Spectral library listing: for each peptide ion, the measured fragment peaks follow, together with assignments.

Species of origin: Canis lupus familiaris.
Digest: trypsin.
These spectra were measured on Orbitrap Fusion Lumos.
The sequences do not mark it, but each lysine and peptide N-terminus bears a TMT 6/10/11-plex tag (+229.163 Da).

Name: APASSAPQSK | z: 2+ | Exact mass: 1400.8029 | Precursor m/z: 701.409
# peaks
688.4200: 100 [y4] / 230.1700: 93 [intact tag] / 1101.6107: 69 [y9] / 301.2073: 65 [b1]
273.2121: 33 [a1] / 1246.6924: 22 / 686.4073: 20 [a6] / 684.4242: 19
714.3975: 18 [b6] / 463.3066: 18 [y2] / 643.3608: 18 [b5] / 933.5261: 17 [y7]
376.2756: 11 [y1] / 522.9899: 11 / 759.4562: 10 [y5] / 1083.6069: 9 [y9-H2O]
1243.6925: 8 / 248.1806: 7 / 551.3083: 7 [y9++] / 534.3004: 7
652.4881: 7 / 414.1940: 7 / 671.4373: 7 / 394.6976: 6
301.8677: 6 / 285.8464: 6 / 169.0968: 6 [internal PA] / 165.5544: 6
173.1494: 6 / 178.5155: 5 / 114.4266: 4 / 122.5935: 4
104.0774: 4 / 101.6002: 4 / 102.9387: 3
$$$$
ID confidence: 0.99

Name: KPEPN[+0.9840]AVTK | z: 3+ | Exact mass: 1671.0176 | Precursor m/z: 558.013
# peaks
1115.4510: 100 / 230.1700: 60 [intact tag] / 1517.9095: 34 / 1025.6063: 32 [b5]
647.4287: 29 [y4] / 771.4948: 26 / 587.3697: 23 / 859.5103: 22 [y6]
540.3670: 19 / 526.2557: 18 / 477.3244: 18 [y2] / 1219.7817: 17
376.2754: 17 [y1] / 345.1971: 16 / 294.2178: 14 [b1++] / 587.4283: 13 [b1]
280.2200: 13 / 626.3616: 13 / 416.2707: 12 / 958.5948: 12
248.1807: 10 / 175.1186: 10 / 526.3138: 10 / 785.5269: 10 [a3]
957.3245: 10 / 1085.6069: 8 [y8] / 1515.8986: 8 / 840.4932: 8
173.1491: 8 / 576.3909: 7 [y3] / 529.3560: 7 / 430.2582: 7 [y6++]
535.3265: 7 / 714.2457: 7 / 871.4915: 7 / 813.5257: 7 [b3]
598.8654: 7 / 707.7285: 6 / 959.3362: 6 / 549.3647: 6
273.2124: 6 / 377.7347: 5 / 335.5845: 5 / 278.2357: 5
378.6143: 5 / 186.1532: 5 / 325.5785: 5 / 647.3731: 5
148.9571: 4 / 173.4384: 4 / 156.7380: 4 / 144.9959: 4
117.5142: 4 / 110.1475: 3 / 112.0212: 3 / 113.6114: 3
100.7600: 3
$$$$
ID confidence: 0.98